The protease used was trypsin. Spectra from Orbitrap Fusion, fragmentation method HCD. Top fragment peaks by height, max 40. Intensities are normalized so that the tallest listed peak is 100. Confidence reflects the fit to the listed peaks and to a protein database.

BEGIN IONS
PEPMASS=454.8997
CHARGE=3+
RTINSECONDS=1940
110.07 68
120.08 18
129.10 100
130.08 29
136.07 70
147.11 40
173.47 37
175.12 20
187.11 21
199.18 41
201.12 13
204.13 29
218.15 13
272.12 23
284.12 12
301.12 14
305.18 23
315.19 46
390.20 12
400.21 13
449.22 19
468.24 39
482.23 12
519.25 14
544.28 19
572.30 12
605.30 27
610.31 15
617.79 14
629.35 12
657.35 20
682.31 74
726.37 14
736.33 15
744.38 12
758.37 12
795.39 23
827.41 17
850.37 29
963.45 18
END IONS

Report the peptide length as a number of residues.
Its length is 12 residues.

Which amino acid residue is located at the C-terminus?
Lysine, K.

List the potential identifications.
KGDVLNMHYTGK
P(correct): 99%

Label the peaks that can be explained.
147.11 = y1, 204.13 = y2, 305.18 = y3, 468.24 = y4, 605.30 = y5, 736.33 = y6, 850.37 = y7, 963.45 = y8, 482.23 = y8^2, 617.79 = y11^2, 400.21 = b4, 758.37 = b7, 129.10 = y1-18, 130.08 = y1-17, 187.11 = y2-17, 284.12 = b3-17, 610.31 = b6-17, 449.22 = precursor-17^3, 272.12 = internal GDV, 301.12 = internal HY, 110.07 = Imm-H, 136.07 = Imm-Y

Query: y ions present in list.
y1, y2, y3, y4, y5, y6, y7, y8 and y11.

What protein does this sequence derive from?
peptidylprolyl isomerase (ROHU_020556, A0A498N4H0), residues 44 to 55.